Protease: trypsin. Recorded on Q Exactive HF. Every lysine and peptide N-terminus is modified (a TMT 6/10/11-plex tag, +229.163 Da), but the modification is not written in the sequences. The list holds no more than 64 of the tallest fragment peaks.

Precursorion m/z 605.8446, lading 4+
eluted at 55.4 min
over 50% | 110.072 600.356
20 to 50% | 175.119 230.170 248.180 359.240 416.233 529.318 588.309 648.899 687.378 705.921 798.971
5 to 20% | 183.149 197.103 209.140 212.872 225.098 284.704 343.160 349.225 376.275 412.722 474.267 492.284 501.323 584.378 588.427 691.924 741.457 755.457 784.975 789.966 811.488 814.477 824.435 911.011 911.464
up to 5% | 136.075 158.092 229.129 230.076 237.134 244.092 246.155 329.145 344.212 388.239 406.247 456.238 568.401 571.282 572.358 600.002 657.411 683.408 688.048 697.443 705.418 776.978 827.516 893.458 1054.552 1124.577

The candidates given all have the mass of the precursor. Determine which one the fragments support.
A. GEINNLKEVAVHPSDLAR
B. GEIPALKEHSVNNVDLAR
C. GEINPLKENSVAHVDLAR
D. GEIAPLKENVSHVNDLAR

Candidate D. A count of matched b and y ions gives 7 for A, 11 for B, 7 for C and 21 for D.

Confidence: 0.99
Fragment annotation: 175.119 (y1), 246.155 (y2), 359.240 (y3), 474.267 (y4), 588.309 (y5), 687.378 (y6), 824.435 (y7), 412.722 (y7²⁺), 911.464 (y8), 456.238 (y8²⁺), 1124.577 (y10), 911.011 (y14²⁺), 416.233 (b2), 529.318 (b3), 600.356 (b4), 584.378 (b7²⁺), 648.899 (b8²⁺), 705.921 (b9²⁺), 755.457 (b10²⁺), 798.971 (b11²⁺), 688.048 (b15³⁺), 158.092 (y1-NH3), 229.129 (y2-NH3), 571.282 (y5-NH3), 893.458 (y8-H2O), 789.966 (b11-H2O²⁺), 388.239 (a2), 501.323 (a3), 572.358 (a4), 197.103 (SH-CO internal), 209.140 (HV-CO internal), 225.098 (SH internal), 230.076 (ND internal), 237.134 (HV internal), 244.092 (EN internal), 329.145 (VND internal), 343.160 (ENV internal), 568.401 (PLK internal), 697.443 (PLKE internal), 811.488 (PLKEN internal), 110.072 (H immonium), 230.170 (cleaved tag)